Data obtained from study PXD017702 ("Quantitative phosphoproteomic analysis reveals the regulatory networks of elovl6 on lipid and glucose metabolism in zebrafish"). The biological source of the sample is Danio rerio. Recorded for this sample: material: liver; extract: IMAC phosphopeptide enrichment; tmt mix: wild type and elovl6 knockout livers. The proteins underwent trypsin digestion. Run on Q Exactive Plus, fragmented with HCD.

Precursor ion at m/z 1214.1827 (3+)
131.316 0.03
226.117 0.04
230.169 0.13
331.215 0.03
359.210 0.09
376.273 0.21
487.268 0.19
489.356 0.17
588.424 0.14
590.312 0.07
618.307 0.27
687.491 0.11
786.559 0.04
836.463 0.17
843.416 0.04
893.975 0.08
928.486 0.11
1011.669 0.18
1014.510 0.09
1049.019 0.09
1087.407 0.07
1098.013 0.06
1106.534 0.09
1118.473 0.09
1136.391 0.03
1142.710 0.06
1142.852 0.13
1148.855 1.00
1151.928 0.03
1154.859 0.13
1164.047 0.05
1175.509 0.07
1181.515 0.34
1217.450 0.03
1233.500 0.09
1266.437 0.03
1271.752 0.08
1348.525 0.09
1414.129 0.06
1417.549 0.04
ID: (tmt)-EQMPQC(cam)DDDS(ph)GDS(ph)DREDEMPQVVVLK(tmt)
Probability: 0.99
Modified residues: a TMT 6/10/11-plex tag on the N-terminus, carbamidomethylation on C6, phosphorylation on S10, phosphorylation on S13 and a TMT 6/10/11-plex tag on K26
Calculated monoisotopic mass: 3639.5223 Da
Matched intensity: 63%
Backbone bonds with an ion: 17 of 25
Measured neutral mass: 3639.526 Da
Explained peaks: precursor-H3PO4 3+ (1181.52); b3 (618.31); y1 (376.27); b2 (487.27); y7 (1011.67); y12 2+ (836.46); y2 (489.36); y3 (588.42); tag ion (230.17); y14-H3PO4 2+ (928.49); y4 (687.49); b1 (359.21); y16-H3PO4 2+ (1014.51); b7 (1118.47); b8 (1233.50); b9 (1348.53); y9 (1271.75); y13 2+ (893.98); a3 (590.31); y17-H3PO4 2+ (1098.01); y8 (1142.71); y5 (786.56); b10-H3PO4 (1417.55); b5 (843.42); int PQ (226.12); b17-H3PO4 2+ (1136.39); b19-H3PO4 2+ (1266.44); a1 (331.22)